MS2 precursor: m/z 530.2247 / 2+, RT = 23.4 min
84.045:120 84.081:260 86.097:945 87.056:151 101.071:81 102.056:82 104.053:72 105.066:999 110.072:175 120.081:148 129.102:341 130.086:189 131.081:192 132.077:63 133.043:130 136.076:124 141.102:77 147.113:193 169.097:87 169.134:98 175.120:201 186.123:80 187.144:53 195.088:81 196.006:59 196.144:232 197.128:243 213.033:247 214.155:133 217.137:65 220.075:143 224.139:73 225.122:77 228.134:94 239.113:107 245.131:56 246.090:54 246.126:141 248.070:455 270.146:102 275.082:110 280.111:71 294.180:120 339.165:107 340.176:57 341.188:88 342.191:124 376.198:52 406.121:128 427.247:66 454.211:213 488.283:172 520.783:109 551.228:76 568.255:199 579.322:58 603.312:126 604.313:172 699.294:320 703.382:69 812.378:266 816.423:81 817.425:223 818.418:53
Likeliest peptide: SC(+57.02)LMNC(+57.02)FK
Confidence: 99%
PTMs: carbamidomethylation on C2 and carbamidomethylation on C6
Precursor mass error: +0.1 ppm
Share of listed intensity explained: 42%
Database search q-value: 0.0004
From protein: Rhoptry protein (PF3D7_1229300, Q8I5C6)
Location: 590-597
Species: Plasmodium falciparum
Neutral mass: 1058.435 Da
Order taken from the database: S1-C2
Matched peaks: 84.081 (imm K-NH3), 86.097 (imm L/I), 87.056 (imm N), 104.053 (imm M), 120.081 (imm F), 129.102 (y(1)-H2O), 130.086 (y(1)-NH3), 133.043 (imm C(cam)), 147.113 (y(1)), 220.075 (a(2)), 248.070 (b(2)), 294.180 (y(2)), 406.121 (internal-MNC(+57.02)), 454.211 (y(3)), 551.228 (y(4)-NH3), 568.255 (y(4)), 699.294 (y(5)), 812.378 (y(6))

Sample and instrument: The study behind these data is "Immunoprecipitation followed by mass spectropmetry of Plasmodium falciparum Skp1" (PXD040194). Sample species: Plasmodium falciparum 3D7. Enzyme used for proteolysis: trypsin. Fragmentation was carried out by HCD, with Q Exactive HF as the instrument.